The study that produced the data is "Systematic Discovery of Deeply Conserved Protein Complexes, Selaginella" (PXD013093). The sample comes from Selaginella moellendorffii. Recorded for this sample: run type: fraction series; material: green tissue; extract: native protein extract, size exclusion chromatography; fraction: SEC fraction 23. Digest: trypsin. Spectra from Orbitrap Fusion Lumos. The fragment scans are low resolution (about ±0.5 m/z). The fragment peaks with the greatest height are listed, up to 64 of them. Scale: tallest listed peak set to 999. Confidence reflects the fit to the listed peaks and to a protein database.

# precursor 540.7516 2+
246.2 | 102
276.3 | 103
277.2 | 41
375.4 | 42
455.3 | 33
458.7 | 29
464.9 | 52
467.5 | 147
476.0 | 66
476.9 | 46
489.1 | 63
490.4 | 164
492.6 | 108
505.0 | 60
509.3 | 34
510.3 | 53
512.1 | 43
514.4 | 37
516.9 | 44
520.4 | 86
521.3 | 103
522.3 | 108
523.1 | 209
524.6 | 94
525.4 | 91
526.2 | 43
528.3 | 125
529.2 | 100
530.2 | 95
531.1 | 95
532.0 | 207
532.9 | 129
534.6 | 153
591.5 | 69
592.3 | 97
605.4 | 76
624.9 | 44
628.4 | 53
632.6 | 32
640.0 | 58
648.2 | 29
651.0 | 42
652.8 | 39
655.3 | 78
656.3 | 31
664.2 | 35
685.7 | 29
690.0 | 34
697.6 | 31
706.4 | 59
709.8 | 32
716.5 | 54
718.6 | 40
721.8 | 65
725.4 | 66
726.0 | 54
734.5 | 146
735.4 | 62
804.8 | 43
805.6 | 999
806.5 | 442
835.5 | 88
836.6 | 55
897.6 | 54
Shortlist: {"FKAEDDEAR": "99%"}
Error: +0.3 ppm
Matched intensity: 47%
Cleavages seen: 7 of 8
Precursor neutral mass: 1079.489 Da
Explained peaks:
246.2 | 102 y2
276.3 | 103 b2
277.2 | 41 unassigned
375.4 | 42 y3
455.3 | 33 unassigned
458.7 | 29 unassigned
464.9 | 52 unassigned
467.5 | 147 y8(2+)
476.0 | 66 unassigned
476.9 | 46 unassigned
489.1 | 63 unassigned
490.4 | 164 y4
492.6 | 108 unassigned
505.0 | 60 unassigned
509.3 | 34 unassigned
510.3 | 53 unassigned
512.1 | 43 unassigned
514.4 | 37 unassigned
516.9 | 44 unassigned
520.4 | 86 unassigned
521.3 | 103 unassigned
522.3 | 108 unassigned
523.1 | 209 unassigned
524.6 | 94 unassigned
525.4 | 91 unassigned
526.2 | 43 unassigned
528.3 | 125 unassigned
529.2 | 100 unassigned
530.2 | 95 unassigned
531.1 | 95 unassigned
532.0 | 207 p-H2O(2+)
532.9 | 129 unassigned
534.6 | 153 unassigned
591.5 | 69 b5
592.3 | 97 unassigned
605.4 | 76 y5
624.9 | 44 unassigned
628.4 | 53 unassigned
632.6 | 32 unassigned
640.0 | 58 unassigned
648.2 | 29 unassigned
651.0 | 42 unassigned
652.8 | 39 unassigned
655.3 | 78 unassigned
656.3 | 31 unassigned
664.2 | 35 unassigned
685.7 | 29 unassigned
690.0 | 34 unassigned
697.6 | 31 unassigned
706.4 | 59 b6
709.8 | 32 unassigned
716.5 | 54 y6-H2O
718.6 | 40 unassigned
721.8 | 65 unassigned
725.4 | 66 unassigned
726.0 | 54 unassigned
734.5 | 146 y6
735.4 | 62 y6 M+1
804.8 | 43 unassigned
805.6 | 999 y7
806.5 | 442 y7 M+1
835.5 | 88 b7
836.6 | 55 b7 M+1
897.6 | 54 unassigned